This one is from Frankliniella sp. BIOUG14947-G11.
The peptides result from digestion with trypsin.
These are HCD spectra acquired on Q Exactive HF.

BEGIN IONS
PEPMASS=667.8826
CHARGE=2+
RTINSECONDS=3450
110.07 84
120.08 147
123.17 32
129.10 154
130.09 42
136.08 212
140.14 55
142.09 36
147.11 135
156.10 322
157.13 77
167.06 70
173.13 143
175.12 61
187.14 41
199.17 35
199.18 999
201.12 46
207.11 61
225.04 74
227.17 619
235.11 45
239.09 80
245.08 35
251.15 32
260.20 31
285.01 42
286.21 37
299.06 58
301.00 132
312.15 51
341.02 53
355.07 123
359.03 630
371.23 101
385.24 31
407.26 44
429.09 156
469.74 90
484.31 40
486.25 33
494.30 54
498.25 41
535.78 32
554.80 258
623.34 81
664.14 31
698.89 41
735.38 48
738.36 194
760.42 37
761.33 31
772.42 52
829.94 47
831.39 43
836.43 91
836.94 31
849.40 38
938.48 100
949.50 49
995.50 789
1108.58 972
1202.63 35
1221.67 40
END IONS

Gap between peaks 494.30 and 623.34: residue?
The gap equals 129.04 and corresponds to glutamate (E), which has a residue mass of 129.04.

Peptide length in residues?
11 amino acid residues.

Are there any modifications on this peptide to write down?
Yes, report lactylation on K5.

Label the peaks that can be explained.
147.11 = y1, 260.20 = y2, 407.26 = y3, 494.30 = y4, 623.34 = y5, 738.36 = y6, 938.48 = y7, 469.74 = y7++, 995.50 = y8, 498.25 = y8++, 1108.58 = y9, 554.80 = y9++, 1221.67 = y10, 227.17 = b2, 129.10 = y1-H2O, 130.09 = y1-NH3, 199.18 = a2, 207.11 = internal SF-CO, 235.11 = internal SF, 245.08 = internal DE, 371.23 = internal LGK[+72.0211], 484.31 = internal ILGK[+72.0211], 486.25 = internal LGK[+72.0211]D, 120.08 = imm F

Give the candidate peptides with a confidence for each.
LILGK[+72.0211]DESFLK
Reliability: 90%
Next best: none found

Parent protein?
Protein NipSnap (LOC113205748, A0A6J1S7V7, Frankliniella occidentalis), residues 136 to 146 (not unique: other genes encoding it, 1).

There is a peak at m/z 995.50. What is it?
The peak at m/z 995.50 is the ion y8, which here means the last 8 residues (GKDESFLK), charge 1+.

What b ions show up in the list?
b2.